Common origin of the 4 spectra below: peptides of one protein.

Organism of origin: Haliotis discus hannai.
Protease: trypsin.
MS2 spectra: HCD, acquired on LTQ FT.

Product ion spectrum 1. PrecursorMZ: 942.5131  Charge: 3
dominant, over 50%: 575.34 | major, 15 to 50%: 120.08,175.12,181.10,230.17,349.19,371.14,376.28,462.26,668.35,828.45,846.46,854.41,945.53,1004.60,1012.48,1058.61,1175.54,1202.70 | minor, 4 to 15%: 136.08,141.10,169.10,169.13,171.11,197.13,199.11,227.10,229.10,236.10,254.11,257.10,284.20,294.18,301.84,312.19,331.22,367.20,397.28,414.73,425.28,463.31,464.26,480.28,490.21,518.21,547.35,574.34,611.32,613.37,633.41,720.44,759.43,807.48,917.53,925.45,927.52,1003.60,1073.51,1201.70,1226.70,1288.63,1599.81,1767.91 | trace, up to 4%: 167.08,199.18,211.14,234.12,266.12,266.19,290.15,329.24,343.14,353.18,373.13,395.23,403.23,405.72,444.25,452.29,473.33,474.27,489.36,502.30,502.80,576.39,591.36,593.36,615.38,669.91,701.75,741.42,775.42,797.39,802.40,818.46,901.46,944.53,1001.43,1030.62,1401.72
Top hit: (+229.16)-TMIPSSVIPAPTIIYSAGEGHALDR (high, 90%)
Matched peaks: 575.34: b3; 945.53: b7; 1058.61: b8; 846.46: b6; 1175.54: y11; 462.26: b2; 230.17: tag ion; 1012.48: y10; 828.45: b6-H2O; 181.10: int PT-H2O; 175.12: y1; 668.35: y6; 854.41: y8; 1288.63: y12; 294.18: int PTI-H2O; 312.19: int PTI; 199.11: int PT; 927.52: b7-H2O; 925.45: y9; 547.35: a3; 169.10: int PA; 917.53: a7; 367.20: int PAPT; 480.28: int PAPTI; 759.43: b5; 171.11: int PT-CO; 1767.91: y17; 141.10: int PA-CO; 331.22: b1; 1226.70: b10; 136.08: Imm-Y; 425.28: int PTII; 1599.81: y15; 611.32: y5; 741.42: b5-H2O; 797.39: y7; 1030.62: a8; 211.14: int IP; 593.36: int PAPTII; 474.27: y4; 403.23: y3; 290.15: y2; 266.12: int GHA; 1401.72: y13; 818.46: a6; 444.25: b2-H2O

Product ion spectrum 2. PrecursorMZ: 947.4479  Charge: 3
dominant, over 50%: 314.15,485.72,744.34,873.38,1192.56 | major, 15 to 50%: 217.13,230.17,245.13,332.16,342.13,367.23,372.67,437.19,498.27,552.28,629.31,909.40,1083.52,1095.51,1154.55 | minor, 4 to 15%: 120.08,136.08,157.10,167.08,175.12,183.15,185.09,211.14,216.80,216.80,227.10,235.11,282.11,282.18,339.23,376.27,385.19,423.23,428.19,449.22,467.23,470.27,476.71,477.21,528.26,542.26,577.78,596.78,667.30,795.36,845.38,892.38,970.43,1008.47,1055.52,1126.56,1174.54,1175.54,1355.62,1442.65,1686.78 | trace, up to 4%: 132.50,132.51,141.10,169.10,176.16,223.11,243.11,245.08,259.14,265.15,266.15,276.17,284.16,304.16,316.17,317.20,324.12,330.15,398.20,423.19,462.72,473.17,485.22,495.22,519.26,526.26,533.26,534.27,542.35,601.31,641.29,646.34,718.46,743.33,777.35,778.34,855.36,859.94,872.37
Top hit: (+229.16)-HMMDEPLAPFSYPSVNQDEFTR (very high, 99%)
Matched peaks: 1192.56: y10; 485.72: b6++; 873.38: b5; 744.34: b4; 314.15: int PFS-H2O; 1154.55: b8; 217.13: int PF-CO; 372.67: b4++; 498.27: b2; 245.13: int PF; 1083.52: b7; 332.16: int PFS; 367.23: b1; 552.28: y4; 629.31: b3; 909.40: y7; 1095.51: y9; 437.19: b5++; 230.17: tag ion; 342.13: int DEP; 1055.52: a7; 183.15: int PL-CO; 423.23: y3; 1126.56: a8; 1442.65: y12; 845.38: a5; 136.08: Imm-Y; 1008.47: y8; 970.43: b6; 185.09: int PS; 227.10: int EP; 542.26: b7++; 667.30: y5; 211.14: int PL; 1686.78: y14; 175.12: y1; 596.78: y10++; 1355.62: y11; 476.71: b6-H2O++; 795.36: y6; 339.23: a1; 1175.54: y10-NH3; 120.08: Imm-F; 428.19: b5-H2O++; 282.18: int PLA; 577.78: b8++; 235.11: int FS; 167.08: int PS-H2O; 157.10: int PS-CO; 1174.54: y10-H2O; 892.38: y7-NH3; 470.27: a2; 266.15: int PSV-H2O; 169.10: int AP; 641.29: int PSVNQD; 276.17: y2; 398.20: int PSVN; 855.36: b5-H2O; 243.11: int NQ; 534.27: y4-H2O; 473.17: int MDEP; 141.10: int AP-CO; 259.14: y2-NH3; 495.22: int PFSY; 533.26: b7-H2O++; 245.08: int DE; 778.34: y6-NH3; 777.35: y6-H2O; 324.12: int DEP-H2O; 601.31: a3; 284.16: int PSV; 526.26: int PSVNQ; 316.17: int APF

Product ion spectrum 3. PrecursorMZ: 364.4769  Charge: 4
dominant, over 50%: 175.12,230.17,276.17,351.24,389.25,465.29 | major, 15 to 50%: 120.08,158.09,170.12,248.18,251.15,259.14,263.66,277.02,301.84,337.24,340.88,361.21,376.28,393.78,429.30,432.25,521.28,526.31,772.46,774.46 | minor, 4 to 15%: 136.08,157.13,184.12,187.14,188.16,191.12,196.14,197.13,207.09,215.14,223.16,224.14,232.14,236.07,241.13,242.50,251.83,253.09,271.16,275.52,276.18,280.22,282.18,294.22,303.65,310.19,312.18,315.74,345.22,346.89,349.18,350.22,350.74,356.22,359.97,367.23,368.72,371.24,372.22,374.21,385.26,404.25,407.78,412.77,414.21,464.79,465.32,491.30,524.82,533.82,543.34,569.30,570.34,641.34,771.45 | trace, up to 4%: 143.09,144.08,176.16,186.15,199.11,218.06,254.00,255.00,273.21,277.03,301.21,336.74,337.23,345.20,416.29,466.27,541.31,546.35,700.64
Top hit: (+229.16)-K(+229.16)DINHLTR (high, 95%)
Matched peaks: 465.29: b4++; 175.12: y1; 389.25: y3; 230.17: tag ion; 276.17: y2; 526.31: y4; 259.14: y2-NH3; 158.09: y1-NH3; 263.66: y4++; 294.22: b1++; 533.82: b5++; 356.22: b5+++; 372.22: y3-NH3; 524.82: b5-H2O++; 359.97: precursor-H2O++++; 371.24: y3-H2O

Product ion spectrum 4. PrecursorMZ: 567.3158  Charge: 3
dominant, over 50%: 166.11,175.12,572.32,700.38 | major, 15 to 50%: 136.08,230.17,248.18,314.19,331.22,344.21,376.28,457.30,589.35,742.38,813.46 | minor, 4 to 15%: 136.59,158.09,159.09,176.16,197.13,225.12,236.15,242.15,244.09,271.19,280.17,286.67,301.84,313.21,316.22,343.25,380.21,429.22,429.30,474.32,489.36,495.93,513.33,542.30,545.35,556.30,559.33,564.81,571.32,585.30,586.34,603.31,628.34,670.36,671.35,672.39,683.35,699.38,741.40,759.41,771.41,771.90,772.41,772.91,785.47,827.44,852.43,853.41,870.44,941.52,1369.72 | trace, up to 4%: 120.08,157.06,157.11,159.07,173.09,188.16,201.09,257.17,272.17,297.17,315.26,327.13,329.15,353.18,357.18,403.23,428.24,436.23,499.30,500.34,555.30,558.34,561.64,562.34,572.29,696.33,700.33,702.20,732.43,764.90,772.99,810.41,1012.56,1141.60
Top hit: (+229.16)-NLDQLQAEIDRR (very high, 99%)
Matched peaks: 572.32: b3; 166.11: y2++; 700.38: b4; 175.12: y1; 230.17: tag ion; 457.30: b2; 344.21: b1; 331.22: y2; 314.19: y2-NH3; 813.46: b5; 742.38: y6-NH3; 280.17: y4++; 564.81: y9++; 672.39: a4; 870.44: y7-NH3; 542.30: y4-NH3; 429.22: y3-NH3; 313.21: y2-H2O; 556.30: y9-NH3++; 941.52: b6; 741.40: y6-H2O; 671.35: y5-NH3; 429.30: a2; 242.15: int QL; 158.09: y1-NH3; 759.41: y6; 785.47: a5; 670.36: y5-H2O; 683.35: b4-NH3; 380.21: y6++; 1369.72: b10; 316.22: a1; 244.09: int DQ; 559.33: y4; 1141.60: b8; 201.09: int AE; 173.09: int AE-CO; 157.11: y1-H2O; 357.18: int LDQ; 561.64: precursor-NH3+++; 428.24: y3-H2O; 329.15: int QAE; 1012.56: b7; 555.30: b3-NH3

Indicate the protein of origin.
Hemocyanin type 2 (A0A7R6MNQ8).